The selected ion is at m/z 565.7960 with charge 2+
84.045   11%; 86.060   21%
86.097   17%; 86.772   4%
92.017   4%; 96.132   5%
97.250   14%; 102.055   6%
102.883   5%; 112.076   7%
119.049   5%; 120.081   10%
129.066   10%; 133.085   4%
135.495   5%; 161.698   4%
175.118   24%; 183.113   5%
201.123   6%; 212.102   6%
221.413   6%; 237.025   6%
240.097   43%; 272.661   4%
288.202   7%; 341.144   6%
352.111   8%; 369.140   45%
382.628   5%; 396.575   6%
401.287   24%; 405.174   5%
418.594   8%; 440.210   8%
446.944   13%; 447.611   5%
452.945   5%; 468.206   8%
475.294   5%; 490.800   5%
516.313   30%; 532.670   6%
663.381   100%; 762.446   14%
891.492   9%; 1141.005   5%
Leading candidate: (pyro)-QQEVFDLIR (secure, 99%)
Modified residues: cyclisation to pyroglutamate on the N-terminus
Chemical formula: C51H79N13O16
Theoretical neutral mass: 1129.5768 Da
Error: +0.6 ppm
Share of listed intensity explained: 67%
Backbone bonds with an ion: 7 of 8
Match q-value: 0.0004
Measured neutral mass: 1129.577 Da
Order taken from the database: Q1-Q2
Ions assigned: a1 at 84.045 | Imm-L/I at 86.097 | Imm-E at 102.055 | Imm-F at 120.081 | y1 at 175.118 | a2 at 212.102 | b2 at 240.097 | y2 at 288.202 | a3 at 341.144 | b3-17 at 352.111 | b3 at 369.140 | y3 at 401.287 | a4 at 440.210 | b4 at 468.206 | y4 at 516.313 | y5 at 663.381 | y6 at 762.446 | y7 at 891.492

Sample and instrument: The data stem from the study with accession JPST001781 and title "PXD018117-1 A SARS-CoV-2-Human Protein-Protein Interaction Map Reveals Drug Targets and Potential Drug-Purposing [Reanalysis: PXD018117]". Affinity-purification mass spectrometry was used to map physical interactions between 26 SARS-CoV-2 proteins, used as baits, and human host proteins in cultured human cells, to find druggable host factors. Tagged SARS-CoV-2 proteins expressed in human cells, affinity purified with interacting host proteins, digested and analysed by LC-MS/MS on a Q Exactive Plus; results processed with MaxQuant. Digestion was done with trypsin. Instrument: Q Exactive Plus.